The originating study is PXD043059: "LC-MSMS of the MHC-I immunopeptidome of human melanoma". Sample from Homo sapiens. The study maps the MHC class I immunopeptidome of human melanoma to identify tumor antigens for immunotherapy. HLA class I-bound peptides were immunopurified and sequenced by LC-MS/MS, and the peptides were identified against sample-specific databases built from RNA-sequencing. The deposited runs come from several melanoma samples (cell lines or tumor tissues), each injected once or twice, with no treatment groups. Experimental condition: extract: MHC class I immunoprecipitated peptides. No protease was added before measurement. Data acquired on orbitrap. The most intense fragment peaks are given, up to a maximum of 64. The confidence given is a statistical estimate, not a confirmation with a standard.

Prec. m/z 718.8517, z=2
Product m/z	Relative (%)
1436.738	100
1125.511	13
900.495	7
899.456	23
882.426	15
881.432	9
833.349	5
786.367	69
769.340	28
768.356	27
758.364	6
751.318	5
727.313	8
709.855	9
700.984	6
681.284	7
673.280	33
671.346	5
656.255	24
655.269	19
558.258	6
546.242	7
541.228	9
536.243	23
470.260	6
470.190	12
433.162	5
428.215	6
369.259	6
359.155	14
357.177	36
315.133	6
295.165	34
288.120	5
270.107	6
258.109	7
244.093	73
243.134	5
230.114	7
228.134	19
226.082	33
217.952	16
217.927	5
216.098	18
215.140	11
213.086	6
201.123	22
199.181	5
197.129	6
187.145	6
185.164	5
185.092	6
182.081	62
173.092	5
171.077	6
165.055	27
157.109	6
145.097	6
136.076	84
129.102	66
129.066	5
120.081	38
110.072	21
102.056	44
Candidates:
1. QTEQADLINELY	99%
Molecular formula: C62H97N15O24 | Share of listed intensity explained: 63% | Bond coverage: 8 of 11 | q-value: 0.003 | From protein: Ubiquitin carboxyl-terminal hydrolase 47 (USP47, Q96K76) | Neutral mass: 1435.689 Da | Residues whose order the peaks leave open: Q1-T2, Q4-A5, N9-E10
What each peak is:
- 182.08: y1+
- 295.17: y2+
- 230.11: b2+
- 359.16: b3+
- 558.26: b5+
- 673.28: b6+
- 786.37: b7+
- 899.46: b8+
- 213.09: b2-NH3+
- 470.19: b4-NH3+
- 541.23: b5-NH3+
- 655.27: b6-H2O+
- 656.26: b6-NH3+
- 768.36: b7-H2O+
- 769.34: b7-NH3+
- 881.43: b8-H2O+
- 882.43: b8-NH3+
- 1125.51: b10-NH3+
- 758.36: a7+
- 709.86: precursor-H2O++
- 215.14: int. EL-CO
- 216.10: int. NE-CO
- 226.08: int. NE-H2O
- 228.13: int. IN
- 243.13: int. EL
- 244.09: int. NE
- 258.11: int. EQ
- 315.13: int. QAD
- 357.18: int. INE
- 428.22: int. QADL
- 470.26: int. LINE
- 102.06: imm. E
- 136.08: imm. Y